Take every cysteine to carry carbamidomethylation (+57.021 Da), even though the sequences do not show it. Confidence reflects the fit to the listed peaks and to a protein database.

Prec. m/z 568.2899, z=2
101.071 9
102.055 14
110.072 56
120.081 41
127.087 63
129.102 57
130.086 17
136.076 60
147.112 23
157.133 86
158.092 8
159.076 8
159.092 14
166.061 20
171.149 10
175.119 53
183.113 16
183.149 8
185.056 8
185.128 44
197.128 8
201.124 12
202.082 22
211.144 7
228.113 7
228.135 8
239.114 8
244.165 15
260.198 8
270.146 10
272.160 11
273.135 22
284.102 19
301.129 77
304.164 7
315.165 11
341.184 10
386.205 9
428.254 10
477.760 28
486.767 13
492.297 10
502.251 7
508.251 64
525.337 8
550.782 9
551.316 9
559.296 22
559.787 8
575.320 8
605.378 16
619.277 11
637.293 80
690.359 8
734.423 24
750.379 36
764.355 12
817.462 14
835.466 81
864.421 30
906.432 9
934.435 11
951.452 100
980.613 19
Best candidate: ALSNIEGFER 0.99
Calculated mass: 1134.5669 Da | Intensity explained: 46% | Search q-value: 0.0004 | Neutral mass: 1134.565 Da
Explained peaks: 102.055: immonium E | 120.081: immonium F | 157.133: a2 | 158.092: y1-NH3 | 175.119: y1 | 183.113: LS-H2O internal | 185.128: b2 | 201.124: LS internal | 202.082: SN internal | 228.135: NI internal | 244.165: a3 | 272.160: b3 | 304.164: y2 | 315.165: LSN internal | 386.205: b4 | 428.254: LSNI internal | 508.251: y4 | 619.277: y5-H2O | 637.293: y5 | 750.379: y6 | 864.421: y7 | 934.435: y8-NH3 | 951.452: y8

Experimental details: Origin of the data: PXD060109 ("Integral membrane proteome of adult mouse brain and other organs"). The specimen is from Mus musculus. Sample details: genotype: wild type; material: kidney; extract: integral membrane fraction (carbonate-extracted); time: adult. The digest was prepared with trypsin.